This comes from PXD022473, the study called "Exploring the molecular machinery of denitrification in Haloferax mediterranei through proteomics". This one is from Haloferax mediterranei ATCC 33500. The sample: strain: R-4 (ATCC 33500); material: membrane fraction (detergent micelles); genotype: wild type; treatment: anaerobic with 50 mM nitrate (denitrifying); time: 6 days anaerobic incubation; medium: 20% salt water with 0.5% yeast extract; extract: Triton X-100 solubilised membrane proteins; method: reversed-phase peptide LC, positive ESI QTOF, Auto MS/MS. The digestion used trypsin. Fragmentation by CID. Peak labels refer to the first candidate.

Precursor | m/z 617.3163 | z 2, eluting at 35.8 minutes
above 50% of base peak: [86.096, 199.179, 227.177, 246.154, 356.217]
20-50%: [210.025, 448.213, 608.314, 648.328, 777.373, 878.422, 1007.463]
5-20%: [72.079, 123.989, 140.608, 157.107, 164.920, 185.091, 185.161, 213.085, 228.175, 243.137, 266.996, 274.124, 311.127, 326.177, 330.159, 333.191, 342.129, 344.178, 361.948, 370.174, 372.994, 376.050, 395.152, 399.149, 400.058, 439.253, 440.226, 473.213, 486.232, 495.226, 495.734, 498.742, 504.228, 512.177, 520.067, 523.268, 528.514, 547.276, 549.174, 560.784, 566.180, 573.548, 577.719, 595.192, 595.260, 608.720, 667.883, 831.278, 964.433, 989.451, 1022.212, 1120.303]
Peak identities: y2 +AR 246.154; y4 +SD 448.213; y5 +V 547.276; y6 +T 648.328; y7 +E 777.373; y8 +T 878.422; y9 +E 1007.463; y9²⁺ 504.228; y10²⁺ +L 560.784; b2 +LL 227.177; b3 +E 356.217; y1-H2O 157.107; y9-H2O 989.451; y9-H2O²⁺ 495.226; b4-H2O 439.253; a2 199.179; prec-H2O²⁺ 608.314; LET internal 344.178; Imm-V 72.079; Imm-L/I 86.096
Possible sequences:
#1 LLETETVSDAR (90%)
Theoretical neutral mass: 1232.6248 Da | Explained intensity: 65% | Bonds covered: 8 of 10 | From protein: SHOCT domain-containing protein (HFX_0639, I3R2A3) | Residues: 111-121